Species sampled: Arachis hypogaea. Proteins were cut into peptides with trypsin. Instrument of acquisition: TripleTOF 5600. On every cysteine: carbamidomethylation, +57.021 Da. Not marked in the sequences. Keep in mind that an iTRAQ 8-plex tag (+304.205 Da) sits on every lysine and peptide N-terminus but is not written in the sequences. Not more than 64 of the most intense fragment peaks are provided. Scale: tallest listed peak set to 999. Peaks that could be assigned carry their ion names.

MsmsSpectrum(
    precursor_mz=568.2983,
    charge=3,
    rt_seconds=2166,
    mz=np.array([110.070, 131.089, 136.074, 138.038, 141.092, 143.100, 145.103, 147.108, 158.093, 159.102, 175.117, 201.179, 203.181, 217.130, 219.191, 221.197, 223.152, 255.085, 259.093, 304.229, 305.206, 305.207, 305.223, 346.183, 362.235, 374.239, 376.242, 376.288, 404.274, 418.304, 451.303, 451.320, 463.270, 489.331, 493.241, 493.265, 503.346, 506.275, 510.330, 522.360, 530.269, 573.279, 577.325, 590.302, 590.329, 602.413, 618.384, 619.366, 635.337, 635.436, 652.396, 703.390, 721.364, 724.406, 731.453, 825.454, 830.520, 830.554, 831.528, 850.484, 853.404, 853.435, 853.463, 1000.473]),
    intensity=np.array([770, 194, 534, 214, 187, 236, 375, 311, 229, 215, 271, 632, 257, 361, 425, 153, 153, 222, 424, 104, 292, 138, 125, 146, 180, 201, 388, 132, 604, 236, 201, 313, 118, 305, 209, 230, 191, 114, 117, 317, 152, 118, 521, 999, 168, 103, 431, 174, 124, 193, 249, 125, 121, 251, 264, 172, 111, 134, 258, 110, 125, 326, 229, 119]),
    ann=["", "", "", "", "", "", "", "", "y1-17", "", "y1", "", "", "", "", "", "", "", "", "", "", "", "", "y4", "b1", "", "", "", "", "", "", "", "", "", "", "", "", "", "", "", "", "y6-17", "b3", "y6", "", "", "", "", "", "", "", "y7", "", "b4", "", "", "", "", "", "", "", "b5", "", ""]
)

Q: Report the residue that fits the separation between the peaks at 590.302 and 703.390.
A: A difference of 113.088 is observed; it matches leucine or isoleucine (L/I), residue mass 113.084.

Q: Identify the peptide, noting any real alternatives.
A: GTNFEFIPFGGGR (confident, 99%)

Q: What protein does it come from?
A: Cytochrome P450 (Ahy_A07g031176, A0A445C339), residues 429 to 441 (shared; other genes: 3).

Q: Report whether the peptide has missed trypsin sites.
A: No.